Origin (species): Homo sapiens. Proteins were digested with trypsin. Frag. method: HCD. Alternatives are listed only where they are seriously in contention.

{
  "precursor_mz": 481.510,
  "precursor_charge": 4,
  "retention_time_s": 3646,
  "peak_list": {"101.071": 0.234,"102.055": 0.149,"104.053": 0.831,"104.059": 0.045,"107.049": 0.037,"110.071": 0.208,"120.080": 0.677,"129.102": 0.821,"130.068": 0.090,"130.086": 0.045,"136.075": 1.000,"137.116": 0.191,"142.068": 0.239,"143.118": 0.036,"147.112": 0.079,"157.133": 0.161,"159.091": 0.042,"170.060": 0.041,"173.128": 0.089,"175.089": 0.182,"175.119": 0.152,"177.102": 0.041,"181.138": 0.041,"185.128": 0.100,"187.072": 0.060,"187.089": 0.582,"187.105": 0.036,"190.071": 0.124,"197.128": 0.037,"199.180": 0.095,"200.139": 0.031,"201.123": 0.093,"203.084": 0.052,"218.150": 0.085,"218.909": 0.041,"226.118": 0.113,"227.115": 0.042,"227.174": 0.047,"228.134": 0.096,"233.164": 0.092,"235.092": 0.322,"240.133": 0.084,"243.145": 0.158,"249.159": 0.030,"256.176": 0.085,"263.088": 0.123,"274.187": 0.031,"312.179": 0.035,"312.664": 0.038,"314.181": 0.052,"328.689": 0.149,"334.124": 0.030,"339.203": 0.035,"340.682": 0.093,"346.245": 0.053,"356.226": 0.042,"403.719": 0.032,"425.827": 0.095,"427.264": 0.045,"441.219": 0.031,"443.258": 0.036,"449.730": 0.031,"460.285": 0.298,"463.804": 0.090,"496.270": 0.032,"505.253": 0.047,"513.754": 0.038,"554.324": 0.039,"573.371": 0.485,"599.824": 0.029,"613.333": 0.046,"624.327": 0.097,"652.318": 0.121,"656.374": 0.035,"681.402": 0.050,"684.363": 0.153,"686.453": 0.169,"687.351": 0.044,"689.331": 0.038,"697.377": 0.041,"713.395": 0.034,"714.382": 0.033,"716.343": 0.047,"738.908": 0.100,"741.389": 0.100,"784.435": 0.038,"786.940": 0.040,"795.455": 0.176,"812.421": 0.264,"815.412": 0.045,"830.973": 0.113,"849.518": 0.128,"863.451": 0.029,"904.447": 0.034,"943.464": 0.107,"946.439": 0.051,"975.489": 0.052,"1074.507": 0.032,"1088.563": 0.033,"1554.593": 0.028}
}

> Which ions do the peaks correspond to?
147.112 y1, 218.150 y2, 346.245 y3, 460.285 y4, 573.371 y5, 686.453 y6, 849.518 y7, 681.402 y11^2+, 738.908 y12^2+, 795.455 y13^2+, 830.973 y14^2+, 554.324 y14^3+, 263.088 b2, 334.124 b3, 946.439 b8, 1074.507 b9, 129.102 y1-H2O, 130.086 y1-NH3, 200.139 y2-H2O, 201.123 y2-NH3, 443.258 y4-NH3, 786.940 y13-NH3^2+, 235.092 a2, 314.181 internal NKA, 356.226 internal LNK, 427.264 internal LNKA, 101.071 imm Q, 102.055 imm E, 104.053 imm M, 136.075 imm Y

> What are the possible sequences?
MMALDREVQYLLNKAK (confidence 0.99)

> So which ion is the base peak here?
The ion imm Y accounts for m/z 136.075: the immonium ion of tyrosine.

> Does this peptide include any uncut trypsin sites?
2 skipped, after R6 and K14.